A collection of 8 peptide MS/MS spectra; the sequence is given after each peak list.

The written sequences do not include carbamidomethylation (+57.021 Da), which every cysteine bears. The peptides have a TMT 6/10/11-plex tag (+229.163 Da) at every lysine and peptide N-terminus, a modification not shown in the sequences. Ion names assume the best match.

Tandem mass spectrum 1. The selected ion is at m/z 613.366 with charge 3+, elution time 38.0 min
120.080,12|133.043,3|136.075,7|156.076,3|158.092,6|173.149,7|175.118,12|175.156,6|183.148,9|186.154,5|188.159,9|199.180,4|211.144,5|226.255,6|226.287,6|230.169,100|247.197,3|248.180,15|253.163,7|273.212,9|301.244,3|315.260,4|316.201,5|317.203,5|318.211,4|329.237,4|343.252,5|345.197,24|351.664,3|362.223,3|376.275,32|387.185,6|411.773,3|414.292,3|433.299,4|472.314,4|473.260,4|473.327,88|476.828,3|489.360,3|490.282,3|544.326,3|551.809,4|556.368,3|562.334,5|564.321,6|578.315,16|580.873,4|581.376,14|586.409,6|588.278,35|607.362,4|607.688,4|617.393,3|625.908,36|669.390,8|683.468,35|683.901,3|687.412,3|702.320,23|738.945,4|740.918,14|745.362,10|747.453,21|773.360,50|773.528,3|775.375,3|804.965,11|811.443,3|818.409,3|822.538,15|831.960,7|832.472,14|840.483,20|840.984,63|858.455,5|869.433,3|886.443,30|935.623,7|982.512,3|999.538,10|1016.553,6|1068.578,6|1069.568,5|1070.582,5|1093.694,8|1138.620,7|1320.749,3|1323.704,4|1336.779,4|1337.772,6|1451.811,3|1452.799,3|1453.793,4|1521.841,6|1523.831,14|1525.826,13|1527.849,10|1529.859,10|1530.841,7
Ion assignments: 183.148 PL-CO internal, 211.144 PL internal, 230.169 cleaved tag, 317.203 a1, 345.197 b1, 376.275 y1, 411.773 y5-NH3++, 473.260 b2, 473.327 y2, 476.828 y6++, 578.315 b8++, 586.409 y3, 588.278 b3, 607.362 prec-H2O+++, 607.688 prec-NH3+++, 617.393 y9-NH3++, 625.908 y9++, 683.468 y4, 702.320 b4, 738.945 y11-NH3++, 745.362 a5, 747.453 y11++, 773.360 b5, 822.538 y5-NH3, 858.455 a6, 869.433 b6-NH3, 886.443 b6, 935.623 y6-NH3, 982.512 b7-NH3, 999.538 b7, 1138.620 b8-NH3
Peptide call: DQDNAIIRPLPK
Conf.: 0.99
Molecular formula: C76[13C]8H142N20[15N]2O23
Calculated mass: 1837.0827 Da
Explained intensity: 55%
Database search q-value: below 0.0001
Order not fixed by the main ion series: none

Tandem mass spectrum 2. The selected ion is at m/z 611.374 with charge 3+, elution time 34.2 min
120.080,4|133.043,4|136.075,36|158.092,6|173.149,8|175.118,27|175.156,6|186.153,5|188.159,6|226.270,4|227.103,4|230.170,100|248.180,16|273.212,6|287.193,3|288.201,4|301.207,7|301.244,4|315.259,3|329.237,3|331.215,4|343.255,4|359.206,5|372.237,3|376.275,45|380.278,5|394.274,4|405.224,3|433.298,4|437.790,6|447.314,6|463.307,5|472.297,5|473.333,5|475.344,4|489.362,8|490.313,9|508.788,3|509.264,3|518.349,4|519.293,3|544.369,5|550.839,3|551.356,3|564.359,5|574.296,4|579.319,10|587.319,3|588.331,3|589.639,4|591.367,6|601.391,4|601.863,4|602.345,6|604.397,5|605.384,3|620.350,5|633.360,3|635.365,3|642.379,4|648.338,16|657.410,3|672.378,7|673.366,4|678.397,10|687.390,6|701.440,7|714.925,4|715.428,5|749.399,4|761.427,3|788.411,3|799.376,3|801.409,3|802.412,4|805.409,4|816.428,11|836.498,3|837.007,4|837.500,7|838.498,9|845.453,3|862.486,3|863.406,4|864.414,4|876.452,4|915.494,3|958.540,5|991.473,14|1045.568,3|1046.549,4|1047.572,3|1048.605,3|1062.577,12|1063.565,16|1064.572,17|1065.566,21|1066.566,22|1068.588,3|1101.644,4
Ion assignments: 230.170 cleaved tag, 376.275 y1, 394.274 b3++, 437.790 b4++, 489.362 y2, 550.839 b6++, 672.378 b8++, 958.540 y6, 1045.568 y7
Peptide call: KSLSPEQDIK
Conf.: 0.90
Molecular formula: C73[13C]12H145N16[15N]3O24
Calculated mass: 1831.1023 Da
Explained intensity: 24%
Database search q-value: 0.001
Order not fixed by the main ion series: K1-L3, P5-E6, Q7-D8

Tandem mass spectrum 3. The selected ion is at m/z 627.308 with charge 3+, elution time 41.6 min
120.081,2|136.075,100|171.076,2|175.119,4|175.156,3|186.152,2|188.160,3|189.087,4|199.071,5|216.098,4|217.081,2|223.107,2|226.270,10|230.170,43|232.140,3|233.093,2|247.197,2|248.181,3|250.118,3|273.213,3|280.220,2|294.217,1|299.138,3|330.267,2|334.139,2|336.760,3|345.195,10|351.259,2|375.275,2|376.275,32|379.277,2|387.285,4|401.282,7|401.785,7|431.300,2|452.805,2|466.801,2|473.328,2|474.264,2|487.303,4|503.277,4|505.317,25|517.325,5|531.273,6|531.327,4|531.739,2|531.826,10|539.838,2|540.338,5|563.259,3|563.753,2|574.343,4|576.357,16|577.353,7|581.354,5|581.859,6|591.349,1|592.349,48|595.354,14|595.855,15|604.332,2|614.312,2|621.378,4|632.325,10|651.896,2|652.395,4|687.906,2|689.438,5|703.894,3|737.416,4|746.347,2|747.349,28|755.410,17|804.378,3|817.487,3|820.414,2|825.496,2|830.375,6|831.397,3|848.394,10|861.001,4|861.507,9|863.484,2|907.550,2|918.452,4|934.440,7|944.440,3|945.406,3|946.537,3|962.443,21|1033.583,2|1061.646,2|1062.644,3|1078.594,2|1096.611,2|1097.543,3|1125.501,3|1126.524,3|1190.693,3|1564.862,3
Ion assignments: 136.075 Y immonium, 189.087 TD-CO internal, 199.071 TD-H2O internal, 216.098 TN internal, 217.081 TD internal, 230.170 cleaved tag, 345.195 b1, 376.275 y1, 487.303 y2-H2O, 503.277 a2, 505.317 y2, 531.273 b2, 574.343 y3-H2O, 592.349 y3, 604.332 a3, 614.312 b3-H2O, 632.325 b3, 747.349 b4, 755.410 y4, 848.394 b5, 934.440 a6, 945.406 b6-NH3, 962.443 b6, 1125.501 b7
Peptide call: DWTDTNYYSEK
Conf.: 0.99
Molecular formula: C79[13C]8H124N16[15N]2O28
Calculated mass: 1878.9042 Da
Explained intensity: 59%
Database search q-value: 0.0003
Order not fixed by the main ion series: none

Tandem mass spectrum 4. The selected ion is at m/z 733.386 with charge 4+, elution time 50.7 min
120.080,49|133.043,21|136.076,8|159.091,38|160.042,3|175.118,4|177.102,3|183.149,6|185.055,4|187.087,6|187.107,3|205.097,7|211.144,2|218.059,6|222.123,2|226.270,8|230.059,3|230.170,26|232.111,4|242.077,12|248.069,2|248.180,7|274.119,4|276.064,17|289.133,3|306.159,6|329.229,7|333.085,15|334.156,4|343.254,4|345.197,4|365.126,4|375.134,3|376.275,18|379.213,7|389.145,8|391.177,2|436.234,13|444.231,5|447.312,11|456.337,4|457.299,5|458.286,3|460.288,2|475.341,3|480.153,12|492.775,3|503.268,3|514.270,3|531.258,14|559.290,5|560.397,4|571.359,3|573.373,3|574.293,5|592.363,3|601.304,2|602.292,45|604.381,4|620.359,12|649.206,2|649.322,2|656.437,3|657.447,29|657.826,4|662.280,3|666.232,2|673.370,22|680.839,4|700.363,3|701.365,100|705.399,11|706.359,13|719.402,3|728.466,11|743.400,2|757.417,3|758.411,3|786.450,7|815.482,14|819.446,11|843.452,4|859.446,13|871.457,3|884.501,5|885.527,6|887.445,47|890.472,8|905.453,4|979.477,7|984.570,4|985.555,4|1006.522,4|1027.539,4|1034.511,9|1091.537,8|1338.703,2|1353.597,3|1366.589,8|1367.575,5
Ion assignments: 120.080 F immonium, 133.043 C(cam) immonium, 136.076 Y immonium, 230.170 cleaved tag, 376.275 y1, 379.213 b4++, 436.234 b5++, 457.299 b2, 475.341 y2, 492.775 b6++, 514.270 y7++, 592.363 a3, 604.381 y3, 620.359 b3, 657.826 b9-H2O++, 719.402 y4, 743.400 y11++, 757.417 b4, 843.452 y13++, 871.457 b5, 887.445 b13-NH3++, 890.472 y6, 1027.539 y7, 1338.703 y10
Peptide call: NLYHNLCTSLFPTIHGNDEVK
Conf.: 0.99
Molecular formula: C125[13C]8H206N32[15N]2O38S
Calculated mass: 2929.5162 Da
Explained intensity: 28%
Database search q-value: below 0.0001
Order not fixed by the main ion series: N1-L2, C7-T8, S9-L10, P12-I14, G16-N17

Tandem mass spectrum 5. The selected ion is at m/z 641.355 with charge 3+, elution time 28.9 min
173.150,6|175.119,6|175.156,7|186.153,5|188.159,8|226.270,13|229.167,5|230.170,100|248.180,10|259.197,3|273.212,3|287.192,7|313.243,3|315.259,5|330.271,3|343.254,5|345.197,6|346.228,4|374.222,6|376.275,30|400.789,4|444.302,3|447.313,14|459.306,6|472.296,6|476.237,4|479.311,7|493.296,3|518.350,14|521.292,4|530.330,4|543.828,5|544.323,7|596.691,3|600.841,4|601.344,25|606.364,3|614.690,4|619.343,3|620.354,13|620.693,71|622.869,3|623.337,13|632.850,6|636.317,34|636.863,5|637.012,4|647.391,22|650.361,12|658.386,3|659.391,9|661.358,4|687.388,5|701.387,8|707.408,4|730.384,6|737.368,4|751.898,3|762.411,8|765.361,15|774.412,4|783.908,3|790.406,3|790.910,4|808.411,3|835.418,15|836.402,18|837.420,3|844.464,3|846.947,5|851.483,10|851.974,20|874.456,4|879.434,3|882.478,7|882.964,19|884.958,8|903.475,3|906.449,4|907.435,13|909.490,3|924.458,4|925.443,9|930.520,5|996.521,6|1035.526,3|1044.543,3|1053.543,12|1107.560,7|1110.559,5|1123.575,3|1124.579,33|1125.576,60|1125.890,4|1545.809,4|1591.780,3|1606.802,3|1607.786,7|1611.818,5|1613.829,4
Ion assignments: 230.170 cleaved tag, 315.259 a1, 343.254 b1, 376.275 y1, 444.302 a2, 472.296 b2, 544.323 b5++, 601.344 b3, 623.337 y3, 650.361 b7++, 661.358 y7++, 730.384 b4, 790.406 y9++, 790.910 y9++ M+1, 835.418 y5
Peptide call: IEEEKPDCSK
Conf.: 0.90
Molecular formula: C74[13C]12H143N16[15N]3O27S
Calculated mass: 1921.0435 Da
Explained intensity: 25%
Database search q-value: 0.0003
Order not fixed by the main ion series: P6-D7, C8-S9

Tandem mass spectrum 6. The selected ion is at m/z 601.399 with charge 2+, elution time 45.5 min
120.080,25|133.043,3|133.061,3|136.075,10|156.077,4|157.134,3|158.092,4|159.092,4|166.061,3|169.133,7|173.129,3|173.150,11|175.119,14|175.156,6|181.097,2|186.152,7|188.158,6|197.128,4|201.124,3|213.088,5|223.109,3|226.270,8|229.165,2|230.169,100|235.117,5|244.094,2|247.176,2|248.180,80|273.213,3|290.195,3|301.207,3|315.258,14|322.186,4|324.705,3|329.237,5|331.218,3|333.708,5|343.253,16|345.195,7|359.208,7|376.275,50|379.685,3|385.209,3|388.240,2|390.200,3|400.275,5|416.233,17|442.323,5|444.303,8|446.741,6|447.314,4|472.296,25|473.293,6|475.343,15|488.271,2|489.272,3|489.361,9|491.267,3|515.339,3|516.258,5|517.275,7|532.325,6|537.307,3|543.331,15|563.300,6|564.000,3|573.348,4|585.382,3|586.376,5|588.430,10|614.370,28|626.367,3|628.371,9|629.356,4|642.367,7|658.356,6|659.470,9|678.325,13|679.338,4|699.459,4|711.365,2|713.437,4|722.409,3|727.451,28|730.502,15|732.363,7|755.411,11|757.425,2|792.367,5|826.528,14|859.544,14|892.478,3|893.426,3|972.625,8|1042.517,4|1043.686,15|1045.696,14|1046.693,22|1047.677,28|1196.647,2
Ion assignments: 230.169 cleaved tag, 315.258 a1, 343.253 b1, 376.275 y1, 385.209 EAAL internal, 444.303 a2, 472.296 b2, 475.343 y2, 515.339 a3, 543.331 b3, 586.376 a4, 588.430 y3, 614.370 b4, 659.470 y4, 699.459 a5, 727.451 b5, 730.502 y5, 826.528 b6, 859.544 y6
Peptide call: LEAALVK
Conf.: 0.99
Molecular formula: C50[13C]8H102N10[15N]2O14
Calculated mass: 1200.7848 Da
Explained intensity: 40%
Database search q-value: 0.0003
Order not fixed by the main ion series: none

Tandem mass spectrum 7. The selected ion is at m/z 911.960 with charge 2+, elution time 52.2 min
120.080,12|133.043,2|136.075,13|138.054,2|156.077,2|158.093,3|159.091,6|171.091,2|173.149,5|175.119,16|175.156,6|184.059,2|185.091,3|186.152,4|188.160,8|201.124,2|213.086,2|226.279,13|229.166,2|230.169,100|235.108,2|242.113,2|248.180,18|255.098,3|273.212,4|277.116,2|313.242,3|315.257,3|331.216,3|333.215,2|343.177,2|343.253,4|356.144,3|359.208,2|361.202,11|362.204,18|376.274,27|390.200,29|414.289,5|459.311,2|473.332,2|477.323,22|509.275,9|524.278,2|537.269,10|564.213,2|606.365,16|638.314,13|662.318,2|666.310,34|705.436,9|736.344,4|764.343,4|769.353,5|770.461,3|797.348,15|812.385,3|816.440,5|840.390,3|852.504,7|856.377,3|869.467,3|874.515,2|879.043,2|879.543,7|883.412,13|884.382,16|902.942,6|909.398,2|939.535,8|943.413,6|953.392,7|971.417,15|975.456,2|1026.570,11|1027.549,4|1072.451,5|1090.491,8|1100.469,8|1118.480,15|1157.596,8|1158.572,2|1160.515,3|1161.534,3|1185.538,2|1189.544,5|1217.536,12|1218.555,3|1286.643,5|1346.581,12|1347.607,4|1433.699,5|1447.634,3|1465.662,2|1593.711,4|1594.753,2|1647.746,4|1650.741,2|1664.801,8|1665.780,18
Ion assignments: 120.080 F immonium, 133.043 C(cam) immonium, 230.169 cleaved tag, 235.108 SF internal, 277.116 FE internal, 362.204 a1, 376.274 y1, 390.200 b1, 459.311 y2-H2O, 477.323 y2, 509.275 a2, 537.269 b2, 606.365 y3, 638.314 a3, 666.310 b3, 705.436 y4, 769.353 a4, 797.348 b4, 852.504 y5, 884.382 b5, 902.942 prec-H2O++, 939.535 y6, 943.413 a6, 953.392 b6-H2O, 971.417 b6, 1026.570 y7, 1090.491 a7, 1100.469 b7-H2O, 1118.480 b7, 1157.596 y8, 1217.536 b8, 1286.643 y9, 1346.581 b9, 1433.699 y10, 1447.634 b10
Peptide call: CFEMSSFVETK
Conf.: 0.99
Molecular formula: C75[13C]8H129N15[15N]2O24S2
Calculated mass: 1821.9047 Da
Explained intensity: 62%
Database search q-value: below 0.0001
Order not fixed by the main ion series: none

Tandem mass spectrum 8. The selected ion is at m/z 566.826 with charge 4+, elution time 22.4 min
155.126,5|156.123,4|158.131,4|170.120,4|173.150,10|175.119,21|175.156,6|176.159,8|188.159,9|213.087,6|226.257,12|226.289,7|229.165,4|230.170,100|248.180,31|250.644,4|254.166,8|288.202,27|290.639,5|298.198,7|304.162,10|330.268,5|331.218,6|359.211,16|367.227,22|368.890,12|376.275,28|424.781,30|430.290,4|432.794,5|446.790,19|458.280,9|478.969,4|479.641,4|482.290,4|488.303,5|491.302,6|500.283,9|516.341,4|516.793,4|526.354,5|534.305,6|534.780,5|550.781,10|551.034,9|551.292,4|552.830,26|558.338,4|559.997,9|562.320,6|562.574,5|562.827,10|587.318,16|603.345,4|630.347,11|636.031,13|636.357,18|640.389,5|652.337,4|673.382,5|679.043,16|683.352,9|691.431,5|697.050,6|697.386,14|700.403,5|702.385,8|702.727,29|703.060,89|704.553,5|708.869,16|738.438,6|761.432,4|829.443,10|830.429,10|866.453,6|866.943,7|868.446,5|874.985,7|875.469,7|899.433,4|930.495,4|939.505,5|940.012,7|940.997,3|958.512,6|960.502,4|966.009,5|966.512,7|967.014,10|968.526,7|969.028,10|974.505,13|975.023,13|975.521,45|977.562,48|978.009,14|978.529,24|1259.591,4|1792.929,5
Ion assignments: 230.170 cleaved tag, 331.218 a1, 359.211 b1, 376.275 y1, 424.781 y3++, 430.290 a2, 458.280 b2, 478.969 y6+++, 482.290 y4++, 491.302 y2, 559.997 y8+++, 562.320 prec-H2O++++, 562.574 prec-NH3++++, 562.827 prec-NH3++++ M+1, 587.318 b3, 630.347 b10+++, 636.031 y10+++, 683.352 b4-H2O, 708.869 b8++
Peptide call: EVENEKNDKDK
Conf.: 0.99
Molecular formula: C86[13C]16H170N20[15N]4O32
Calculated mass: 2263.2831 Da
Explained intensity: 26%
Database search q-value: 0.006
Order not fixed by the main ion series: N4-E5, K6-N7

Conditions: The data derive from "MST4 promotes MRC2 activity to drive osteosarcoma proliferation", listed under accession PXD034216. Organism: Homo sapiens. The sample: strain: SaOS-2; material: osteosarcoma cells; tmt mix: MST4 overexpression and empty vector control, three replicates each. Proteolysis was carried out with trypsin. Instrument = Orbitrap Fusion; fragmentation = HCD.